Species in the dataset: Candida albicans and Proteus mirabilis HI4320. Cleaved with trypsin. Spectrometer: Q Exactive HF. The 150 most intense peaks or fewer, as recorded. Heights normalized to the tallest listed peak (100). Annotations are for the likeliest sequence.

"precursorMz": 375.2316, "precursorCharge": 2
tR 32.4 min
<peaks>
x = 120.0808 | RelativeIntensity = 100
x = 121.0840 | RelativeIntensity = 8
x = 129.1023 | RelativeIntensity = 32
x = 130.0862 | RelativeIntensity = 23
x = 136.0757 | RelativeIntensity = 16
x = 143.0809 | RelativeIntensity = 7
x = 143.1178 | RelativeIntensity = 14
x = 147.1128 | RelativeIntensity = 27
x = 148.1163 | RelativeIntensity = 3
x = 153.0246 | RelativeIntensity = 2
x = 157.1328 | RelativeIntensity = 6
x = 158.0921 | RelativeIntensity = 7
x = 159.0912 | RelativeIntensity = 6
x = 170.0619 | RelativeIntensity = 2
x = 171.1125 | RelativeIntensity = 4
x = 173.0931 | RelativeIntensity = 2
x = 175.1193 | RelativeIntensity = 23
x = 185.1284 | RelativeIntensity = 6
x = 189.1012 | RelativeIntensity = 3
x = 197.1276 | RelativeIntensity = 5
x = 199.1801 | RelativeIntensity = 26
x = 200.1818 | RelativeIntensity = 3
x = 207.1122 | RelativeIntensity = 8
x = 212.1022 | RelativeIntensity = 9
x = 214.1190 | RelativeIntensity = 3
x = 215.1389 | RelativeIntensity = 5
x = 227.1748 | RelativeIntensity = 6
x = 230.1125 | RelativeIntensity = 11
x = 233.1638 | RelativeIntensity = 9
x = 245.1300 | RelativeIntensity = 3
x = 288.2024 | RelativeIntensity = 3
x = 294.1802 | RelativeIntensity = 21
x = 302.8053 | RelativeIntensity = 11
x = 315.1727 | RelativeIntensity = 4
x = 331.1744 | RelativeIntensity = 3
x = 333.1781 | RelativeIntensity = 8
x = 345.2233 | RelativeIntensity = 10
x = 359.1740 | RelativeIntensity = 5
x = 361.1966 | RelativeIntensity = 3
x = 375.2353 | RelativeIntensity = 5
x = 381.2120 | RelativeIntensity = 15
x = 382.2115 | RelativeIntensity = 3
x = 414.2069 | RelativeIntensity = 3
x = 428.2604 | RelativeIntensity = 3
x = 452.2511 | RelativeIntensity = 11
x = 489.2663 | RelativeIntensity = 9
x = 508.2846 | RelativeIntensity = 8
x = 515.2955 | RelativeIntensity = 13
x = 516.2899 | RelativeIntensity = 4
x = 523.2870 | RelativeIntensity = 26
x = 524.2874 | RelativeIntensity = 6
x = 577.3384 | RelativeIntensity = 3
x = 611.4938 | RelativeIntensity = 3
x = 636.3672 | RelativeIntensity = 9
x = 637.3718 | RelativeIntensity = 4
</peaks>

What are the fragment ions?
147.1128 → y1 +K
294.1802 → y2 +F
381.2120 → y3 +S
452.2511 → y4 +A
523.2870 → y5 +A
636.3672 → y6 +L
227.1748 → b2 +IL
129.1023 → y1-H2O
130.0862 → y1-NH3
199.1801 → a2
143.0809 → internal AA
157.1328 → internal LA-CO
185.1284 → internal LA
212.1022 → internal AAS-H2O
230.1125 → internal AAS
120.0808 → imm F
121.0840 → imm F 13C
148.1163 → y1 13C
200.1818 → a2 13C
382.2115 → y3 13C
524.2874 → y5 13C
637.3718 → y6 13C

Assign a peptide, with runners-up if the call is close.
ILAASFK [very high, 99%]

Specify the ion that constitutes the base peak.
The ion at m/z 120.0808 is imm F, corresponding to the immonium ion of phenylalanine.

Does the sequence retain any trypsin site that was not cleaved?
No missed sites.